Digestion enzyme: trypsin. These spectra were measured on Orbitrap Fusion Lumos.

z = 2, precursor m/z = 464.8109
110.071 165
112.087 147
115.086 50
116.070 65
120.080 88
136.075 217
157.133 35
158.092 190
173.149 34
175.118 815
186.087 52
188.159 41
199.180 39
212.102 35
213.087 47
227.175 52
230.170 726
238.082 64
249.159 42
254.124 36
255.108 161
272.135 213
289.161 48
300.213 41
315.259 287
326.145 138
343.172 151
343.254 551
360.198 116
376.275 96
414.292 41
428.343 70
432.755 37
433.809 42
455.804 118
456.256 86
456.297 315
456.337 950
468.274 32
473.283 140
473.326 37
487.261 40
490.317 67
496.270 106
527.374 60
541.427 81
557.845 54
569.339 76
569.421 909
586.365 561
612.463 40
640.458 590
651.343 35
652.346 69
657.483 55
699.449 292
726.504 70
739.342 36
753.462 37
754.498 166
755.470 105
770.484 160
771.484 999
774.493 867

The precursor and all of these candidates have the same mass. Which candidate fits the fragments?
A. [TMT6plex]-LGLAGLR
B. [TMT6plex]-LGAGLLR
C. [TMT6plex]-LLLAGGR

C, which is [TMT6plex]-LLLAGGR.

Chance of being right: 0.90
Peak labels: 175.12: y1, 289.16: y3, 360.20: y4, 473.28: y5, 586.37: y6, 343.25: b1, 456.34: b2, 569.42: b3, 640.46: b4, 754.50: b6, 158.09: y1-NH3, 272.14: y3-NH3, 343.17: y4-NH3, 456.26: y5-NH3, 569.34: y6-NH3, 315.26: a1, 428.34: a2, 541.43: a3, 612.46: a4, 726.50: a6, 455.80: precursor-H2O²⁺, 456.30: precursor-NH3²⁺, 186.09: AGG internal, 199.18: LL-CO internal, 227.18: LL internal, 112.09: immonium R-NH3, 230.17: cleaved tag